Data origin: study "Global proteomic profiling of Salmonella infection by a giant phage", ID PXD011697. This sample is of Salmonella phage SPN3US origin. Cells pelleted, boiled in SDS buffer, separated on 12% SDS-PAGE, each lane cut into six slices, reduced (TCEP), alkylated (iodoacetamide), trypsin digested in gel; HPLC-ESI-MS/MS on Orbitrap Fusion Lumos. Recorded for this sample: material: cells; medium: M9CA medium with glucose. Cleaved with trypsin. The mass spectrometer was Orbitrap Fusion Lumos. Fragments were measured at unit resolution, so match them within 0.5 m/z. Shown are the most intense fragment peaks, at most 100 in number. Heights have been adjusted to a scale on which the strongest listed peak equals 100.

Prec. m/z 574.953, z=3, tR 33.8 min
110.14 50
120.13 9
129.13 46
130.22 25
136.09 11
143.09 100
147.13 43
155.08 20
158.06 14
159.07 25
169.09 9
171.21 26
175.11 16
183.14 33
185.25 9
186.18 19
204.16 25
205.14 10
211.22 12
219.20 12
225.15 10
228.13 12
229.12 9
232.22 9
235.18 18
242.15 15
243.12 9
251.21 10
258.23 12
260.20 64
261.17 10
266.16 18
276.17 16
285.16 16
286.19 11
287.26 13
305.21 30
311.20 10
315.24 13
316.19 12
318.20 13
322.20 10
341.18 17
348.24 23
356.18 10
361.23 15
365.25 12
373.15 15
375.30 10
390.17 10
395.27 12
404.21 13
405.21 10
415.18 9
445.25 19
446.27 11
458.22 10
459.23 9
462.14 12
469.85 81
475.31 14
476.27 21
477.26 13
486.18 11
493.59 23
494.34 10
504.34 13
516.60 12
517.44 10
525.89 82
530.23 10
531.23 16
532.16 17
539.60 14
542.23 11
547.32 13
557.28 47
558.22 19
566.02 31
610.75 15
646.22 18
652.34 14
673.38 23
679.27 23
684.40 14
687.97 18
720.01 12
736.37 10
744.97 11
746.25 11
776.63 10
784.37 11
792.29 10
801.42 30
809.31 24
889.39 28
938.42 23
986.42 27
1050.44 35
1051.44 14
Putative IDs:
#1 GLNAM(ox)GIPHQM(ox)HVTGK, almost certain
Theoretical neutral mass: 1721.8341 Da | Explained intensity: 30% | Precursor neutral mass: 1721.837 Da | Order not shown by the fragments: G1-L2, G6-I7, P8-H12
Explained peaks: y1 (147.13), y2 (204.16), y3 (305.21), y4 (404.21), y9 (1050.44), y9^2 (525.89), y11^2 (610.75), y12^2 (684.40), y13^2 (720.01), b2 (171.21), b3 (285.16), b4 (356.18), b7 (673.38), y1-H2O (129.13), y2-H2O (186.18), b6-H2O (542.23), a2 (143.09), imm. H (110.14), y9+i (1051.44)